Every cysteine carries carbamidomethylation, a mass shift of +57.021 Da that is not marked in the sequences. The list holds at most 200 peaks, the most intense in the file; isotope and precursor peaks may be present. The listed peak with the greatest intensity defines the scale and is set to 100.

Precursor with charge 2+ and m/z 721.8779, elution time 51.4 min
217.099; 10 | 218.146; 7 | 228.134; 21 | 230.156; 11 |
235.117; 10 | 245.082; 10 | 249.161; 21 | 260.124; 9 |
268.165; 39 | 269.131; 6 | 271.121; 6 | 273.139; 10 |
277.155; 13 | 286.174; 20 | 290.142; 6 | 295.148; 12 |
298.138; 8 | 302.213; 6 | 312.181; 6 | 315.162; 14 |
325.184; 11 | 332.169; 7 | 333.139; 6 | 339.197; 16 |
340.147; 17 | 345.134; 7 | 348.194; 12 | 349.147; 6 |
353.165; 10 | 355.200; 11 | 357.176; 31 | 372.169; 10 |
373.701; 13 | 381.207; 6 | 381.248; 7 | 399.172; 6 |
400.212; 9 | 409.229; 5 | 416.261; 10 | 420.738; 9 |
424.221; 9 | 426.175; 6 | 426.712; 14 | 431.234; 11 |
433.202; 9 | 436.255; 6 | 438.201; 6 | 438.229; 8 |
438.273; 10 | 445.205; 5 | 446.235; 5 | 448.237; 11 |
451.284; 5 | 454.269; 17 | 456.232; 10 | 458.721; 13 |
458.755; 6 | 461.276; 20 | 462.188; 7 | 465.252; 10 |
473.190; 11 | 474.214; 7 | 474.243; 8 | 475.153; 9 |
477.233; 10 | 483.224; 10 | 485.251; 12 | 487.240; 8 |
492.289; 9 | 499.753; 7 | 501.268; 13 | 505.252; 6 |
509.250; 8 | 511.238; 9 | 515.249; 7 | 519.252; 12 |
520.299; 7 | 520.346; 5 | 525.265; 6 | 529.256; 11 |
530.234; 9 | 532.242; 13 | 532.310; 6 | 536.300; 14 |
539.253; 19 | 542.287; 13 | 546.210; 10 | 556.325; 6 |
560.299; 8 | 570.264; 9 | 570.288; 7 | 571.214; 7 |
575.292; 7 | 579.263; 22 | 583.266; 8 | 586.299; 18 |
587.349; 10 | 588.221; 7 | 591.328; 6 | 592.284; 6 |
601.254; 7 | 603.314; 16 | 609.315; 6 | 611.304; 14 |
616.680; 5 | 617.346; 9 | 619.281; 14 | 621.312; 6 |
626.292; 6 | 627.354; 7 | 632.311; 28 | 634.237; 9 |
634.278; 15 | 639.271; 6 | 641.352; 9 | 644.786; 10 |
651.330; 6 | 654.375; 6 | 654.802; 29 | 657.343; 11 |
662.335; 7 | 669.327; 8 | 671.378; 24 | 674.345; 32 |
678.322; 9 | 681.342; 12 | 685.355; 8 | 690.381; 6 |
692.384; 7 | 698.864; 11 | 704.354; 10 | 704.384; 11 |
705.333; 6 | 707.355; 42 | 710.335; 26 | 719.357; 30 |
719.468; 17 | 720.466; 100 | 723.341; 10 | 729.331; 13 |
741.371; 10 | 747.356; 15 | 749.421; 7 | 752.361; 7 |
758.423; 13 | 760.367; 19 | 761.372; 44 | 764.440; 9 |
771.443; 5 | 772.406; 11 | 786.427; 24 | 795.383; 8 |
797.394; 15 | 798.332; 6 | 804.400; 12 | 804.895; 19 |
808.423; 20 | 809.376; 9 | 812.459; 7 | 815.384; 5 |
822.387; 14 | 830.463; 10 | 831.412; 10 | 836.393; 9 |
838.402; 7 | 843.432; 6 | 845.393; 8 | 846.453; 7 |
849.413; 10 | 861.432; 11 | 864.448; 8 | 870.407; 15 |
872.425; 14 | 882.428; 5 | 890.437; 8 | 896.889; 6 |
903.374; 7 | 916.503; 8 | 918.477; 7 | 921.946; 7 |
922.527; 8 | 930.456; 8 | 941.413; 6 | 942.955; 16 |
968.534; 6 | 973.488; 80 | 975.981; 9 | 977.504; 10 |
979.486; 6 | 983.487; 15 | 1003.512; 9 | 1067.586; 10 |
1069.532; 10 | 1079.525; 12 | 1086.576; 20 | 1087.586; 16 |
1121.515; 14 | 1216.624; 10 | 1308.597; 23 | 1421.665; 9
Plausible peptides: {"NLELGEIAGEELR": 0.90}
Chemical formula: C61H103N17O23 | Precursor mass error: -0.0 ppm | Share of listed intensity explained: 10% | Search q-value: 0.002
Fragment ions:
603.314	y(5)
674.345	y(6)
973.488	y(9)
1086.576	y(10)
228.134	b(2)
357.176	b(3)
529.256	y(4)-NH3
340.147	b(3)-NH3
1087.586	y(10)+i

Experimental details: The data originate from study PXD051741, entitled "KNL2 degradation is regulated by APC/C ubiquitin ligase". The sample originates from Arabidopsis thaliana. Experimental condition: extract: IgG bead affinity purification, in-gel tryptic digest. Peptides were generated by digestion with trypsin. Acquisition instrument: maXis.